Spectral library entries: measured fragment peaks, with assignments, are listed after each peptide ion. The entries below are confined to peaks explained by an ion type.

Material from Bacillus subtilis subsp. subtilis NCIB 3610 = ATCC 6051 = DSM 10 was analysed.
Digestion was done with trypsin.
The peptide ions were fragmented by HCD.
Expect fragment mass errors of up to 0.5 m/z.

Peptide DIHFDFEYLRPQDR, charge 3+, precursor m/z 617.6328
201.1	16	a2
229.2	3	b2
348.2	9	b3-H2O
366.1	17	b3
367.1	3	b3 isotope
474.4	13	y7++
513.1	2	b4
515.2	12	y4
516.2	2	y4 isotope
539.0	5	y8++
541.7	89	y12+++
612.4	37	y9++
628.2	3	b5
670.1	40	y10++
743.6	100	y11++
812.1	25	y12++
Est. probability: 99%